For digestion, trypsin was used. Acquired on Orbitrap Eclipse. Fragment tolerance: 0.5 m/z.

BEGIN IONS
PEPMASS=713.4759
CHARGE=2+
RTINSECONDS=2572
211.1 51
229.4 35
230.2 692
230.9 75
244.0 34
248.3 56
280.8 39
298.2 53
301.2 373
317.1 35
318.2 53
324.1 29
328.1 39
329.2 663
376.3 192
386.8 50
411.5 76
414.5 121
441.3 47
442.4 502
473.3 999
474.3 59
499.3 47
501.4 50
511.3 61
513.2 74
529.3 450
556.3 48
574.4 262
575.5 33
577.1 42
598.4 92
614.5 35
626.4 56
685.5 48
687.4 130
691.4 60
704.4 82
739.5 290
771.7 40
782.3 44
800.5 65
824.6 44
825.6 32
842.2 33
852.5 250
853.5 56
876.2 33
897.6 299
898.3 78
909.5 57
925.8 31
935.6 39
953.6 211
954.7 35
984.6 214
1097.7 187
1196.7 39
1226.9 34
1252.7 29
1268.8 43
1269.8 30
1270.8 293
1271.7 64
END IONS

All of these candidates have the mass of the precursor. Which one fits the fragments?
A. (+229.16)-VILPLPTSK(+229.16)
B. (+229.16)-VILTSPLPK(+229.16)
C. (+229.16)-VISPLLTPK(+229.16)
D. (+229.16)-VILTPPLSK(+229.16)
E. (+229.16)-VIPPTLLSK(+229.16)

The answer is (+229.16)-VISPLLTPK(+229.16), option C.

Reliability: 0.99
Ion assignments: {"y1": 376.3, "y2": 473.3, "y3": 574.4, "y4": 687.4, "y5": 800.5, "y6": 897.6, "y7": 984.6, "y8": 1097.7, "b1": 329.2, "b2": 442.4, "b3": 529.3, "b4": 626.4, "b5": 739.5, "b6": 852.5, "b7": 953.6, "y3-H2O": 556.3, "b3-H2O": 511.3, "b7-H2O": 935.6, "a1": 301.2, "a2": 414.5, "a3": 501.4, "a4": 598.4, "a6": 824.6, "prec-H2O 2+": 704.4, "y2 13C": 474.3, "y3 13C": 575.5, "b6 13C": 853.5, "b7 13C": 954.7}